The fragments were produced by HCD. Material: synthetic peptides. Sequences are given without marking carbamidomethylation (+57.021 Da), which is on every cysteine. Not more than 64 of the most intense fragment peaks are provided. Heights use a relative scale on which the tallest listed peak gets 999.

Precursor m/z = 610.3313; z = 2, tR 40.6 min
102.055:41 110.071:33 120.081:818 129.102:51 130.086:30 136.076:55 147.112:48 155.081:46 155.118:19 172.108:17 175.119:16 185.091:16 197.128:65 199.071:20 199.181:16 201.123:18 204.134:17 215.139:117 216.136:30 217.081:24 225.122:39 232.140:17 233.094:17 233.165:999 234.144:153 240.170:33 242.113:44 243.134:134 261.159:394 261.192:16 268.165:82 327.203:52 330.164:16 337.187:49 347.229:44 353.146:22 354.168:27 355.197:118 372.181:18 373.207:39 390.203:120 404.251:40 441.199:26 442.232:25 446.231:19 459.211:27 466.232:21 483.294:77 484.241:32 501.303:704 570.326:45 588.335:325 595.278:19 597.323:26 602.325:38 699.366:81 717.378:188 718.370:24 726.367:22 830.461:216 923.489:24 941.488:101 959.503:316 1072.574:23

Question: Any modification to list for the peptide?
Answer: No, none.

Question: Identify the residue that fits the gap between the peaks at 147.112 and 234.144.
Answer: The spacing comes out at 87.032. That corresponds to serine (S), residue mass 87.032.

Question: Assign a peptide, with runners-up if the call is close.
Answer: {"FLELESPGLSK": "firm, 99%"}

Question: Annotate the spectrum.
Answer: 102.055 is imm E; 120.081 is imm F; 129.102 is y1-H2O; 130.086 is y1-NH3; 147.112 is y1; 155.081 is PG internal; 185.091 is SP internal; 199.071 is ES-H2O internal; 201.123 is LS internal; 215.139 is LE-CO internal; 216.136 is y2-H2O; 217.081 is ES internal; 225.122 is LE-H2O internal; 233.165 is a2; 234.144 is y2; 242.113 is SPG internal; 243.134 is LE internal; 261.159 is b2; 268.165 is PGL internal; 330.164 is LES internal; 347.229 is y3; 355.197 is SPGL internal; 390.203 is b3; 404.251 is y4; 459.211 is ELES internal; 483.294 is y5-H2O; 501.303 is y5; 570.326 is y6-H2O; 588.335 is y6; 699.366 is y7-H2O; 717.378 is y7; 830.461 is y8; 941.488 is y9-H2O; 959.503 is y9